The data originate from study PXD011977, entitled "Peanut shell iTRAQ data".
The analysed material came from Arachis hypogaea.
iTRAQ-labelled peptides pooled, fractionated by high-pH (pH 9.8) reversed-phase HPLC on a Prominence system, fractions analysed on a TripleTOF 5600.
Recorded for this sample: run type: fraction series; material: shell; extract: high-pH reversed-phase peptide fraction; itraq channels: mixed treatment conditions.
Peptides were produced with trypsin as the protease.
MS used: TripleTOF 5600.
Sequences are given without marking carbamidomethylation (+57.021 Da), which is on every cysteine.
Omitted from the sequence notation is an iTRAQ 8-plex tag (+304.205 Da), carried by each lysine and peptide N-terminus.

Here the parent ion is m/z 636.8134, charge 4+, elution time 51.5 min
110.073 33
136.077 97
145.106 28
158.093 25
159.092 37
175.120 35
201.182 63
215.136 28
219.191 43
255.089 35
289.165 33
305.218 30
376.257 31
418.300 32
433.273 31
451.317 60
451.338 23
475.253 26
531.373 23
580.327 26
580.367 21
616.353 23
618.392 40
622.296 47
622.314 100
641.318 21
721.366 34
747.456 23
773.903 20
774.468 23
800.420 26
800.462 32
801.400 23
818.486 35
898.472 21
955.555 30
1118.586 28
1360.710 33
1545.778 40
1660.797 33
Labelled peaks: 175.120 y1, 289.165 y3, 622.314 y5, 721.366 y6, 376.257 b1, 818.486 b5, 955.555 b6, 616.353 b8^2, 773.903 b11^2, 158.093 y1-17, 110.073 Imm-H, 136.077 Imm-Y, 159.092 Imm-W
Putative peptide: ALEVTHYLEGENYVFWGGR
Confidence: confident, 99%
Modifications: only the fixed ones
Theoretical neutral mass: 2543.2752 Da
Matched intensity: 38%
Bonds covered: 9 of 18
Order taken from the database: L2-T5, Y7-L8, E9-E11, N12-Y13, F15-W16